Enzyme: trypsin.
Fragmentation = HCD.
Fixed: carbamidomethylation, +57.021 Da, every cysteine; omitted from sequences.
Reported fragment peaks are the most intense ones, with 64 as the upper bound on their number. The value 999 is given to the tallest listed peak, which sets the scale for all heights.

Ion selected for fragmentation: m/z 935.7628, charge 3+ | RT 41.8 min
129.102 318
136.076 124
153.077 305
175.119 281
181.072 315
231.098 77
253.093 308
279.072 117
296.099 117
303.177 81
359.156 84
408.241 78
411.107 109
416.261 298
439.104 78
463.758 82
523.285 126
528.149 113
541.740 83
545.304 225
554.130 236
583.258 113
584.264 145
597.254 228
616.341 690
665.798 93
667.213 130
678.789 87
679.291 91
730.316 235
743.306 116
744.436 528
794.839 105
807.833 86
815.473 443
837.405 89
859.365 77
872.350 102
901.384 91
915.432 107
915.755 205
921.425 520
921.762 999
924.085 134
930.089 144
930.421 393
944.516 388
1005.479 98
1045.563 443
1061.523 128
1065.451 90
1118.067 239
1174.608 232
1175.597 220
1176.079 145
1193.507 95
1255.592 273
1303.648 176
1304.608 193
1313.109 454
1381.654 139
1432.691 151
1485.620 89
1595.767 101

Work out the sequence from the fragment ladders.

Precursor m/z = 935.7628, charge = 3+, neutral mass = 2804.267 Da.

y series read C-terminus first; origin at water plus a proton (19.018):
y1 175.119: +156.101 = R
y2 303.177: +128.058 = Q
y3 416.261: +113.084 = L/I
y4 545.304: +129.043 = E
y5 616.341: +71.037 = A
y6 744.436: +128.095 = K
y7 815.473: +71.037 = A
y8 944.516: +129.043 = E
y9 1045.563: +101.047 = T
y10 1174.608: +129.045 = E
y11 1303.648: +129.040 = E
y12 1432.691: +129.043 = E
y13 1595.767: +163.076 = Y
Step from the last y ion to MH+: 1209.51 = a stretch that the mass alone does not identify

b ions: N-terminus first, starting mass one proton (1.007):
b1 181.072: +180.065 = H with the terminal +43.01
b2 296.099: +115.027 = D

From b 296.099, y 1595.767 and the neutral mass: 914.42 = a stretch that the mass alone does not identify

What the steps support is [Carbamyl]-HD[gap 914.42]YEEETEAKAELQR; they leave the rest open. L = Leu or Ile.

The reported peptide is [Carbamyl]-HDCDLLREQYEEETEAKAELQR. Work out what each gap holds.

Gap 914.42 -> C[Carbamidomethyl]DLLREQ (914.428)
The peptide's calculated mass is 2804.267 Da.

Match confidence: very high, 99%
Identified fragments: imm(Y) (136.076); a1 (153.077); y1 (175.119); b1 (181.072); int(ET) (231.098); b2 (296.099); y2 (303.177); y7²⁺ (408.241); y3 (416.261); y8-H2O²⁺ (463.758); y9²⁺ (523.285); b8²⁺ (541.740); y4 (545.304); b9-NH3²⁺ (597.254); y5 (616.341); b10-NH3²⁺ (678.789); b10-NH3²⁺ isotope (679.291); b11-NH3²⁺ (743.306); y6 (744.436); b12-NH3²⁺ (807.833); y7 (815.473); y20³⁺ (837.405); b13-NH3²⁺ (872.350); parent-NH3³⁺ (930.089); parent-NH3³⁺ isotope (930.421); y8 (944.516); y9 (1045.563); y17²⁺ (1061.523); b8-NH3 (1065.451); y18²⁺ (1118.067); y10 (1174.608); b9-NH3 (1193.507); y20²⁺ (1255.592); y11 (1303.648); y21²⁺ (1313.109); y12 (1432.691); y13 (1595.767)